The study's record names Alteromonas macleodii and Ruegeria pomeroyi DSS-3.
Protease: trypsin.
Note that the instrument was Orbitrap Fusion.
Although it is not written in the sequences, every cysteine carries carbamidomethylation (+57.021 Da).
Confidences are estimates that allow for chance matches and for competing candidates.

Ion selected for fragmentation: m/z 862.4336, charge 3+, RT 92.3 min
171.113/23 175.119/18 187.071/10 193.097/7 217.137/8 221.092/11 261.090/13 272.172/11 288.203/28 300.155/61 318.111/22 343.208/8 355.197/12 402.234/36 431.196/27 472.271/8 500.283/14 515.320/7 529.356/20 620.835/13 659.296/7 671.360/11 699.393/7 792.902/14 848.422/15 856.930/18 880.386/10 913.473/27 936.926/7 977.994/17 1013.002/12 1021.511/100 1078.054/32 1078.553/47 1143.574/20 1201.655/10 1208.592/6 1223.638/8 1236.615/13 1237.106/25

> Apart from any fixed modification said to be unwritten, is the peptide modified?
No, none.

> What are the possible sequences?
LGEMISEIQNETPAETPTDVVRR [secure]

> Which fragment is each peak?
171.113 = b2; 175.119 = y1; 187.071 = internal GE; 261.090 = internal EM; 300.155 = b3; 318.111 = internal GEM; 431.196 = b4; 472.271 = y8(2+); 529.356 = y4; 620.835 = y11(2+); 671.360 = y12(2+); 792.902 = y14(2+); 848.422 = y15-17(2+); 856.930 = y15(2+); 913.473 = y16(2+); 977.994 = y17(2+); 1013.002 = y18-17(2+); 1021.511 = y18(2+); 1078.054 = y19(2+); 1078.553 = y19(2+) M+1; 1143.574 = y20(2+); 1223.638 = y11-17; 1236.615 = y22(2+)

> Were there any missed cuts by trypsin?
The number of missed sites is 1: after R22.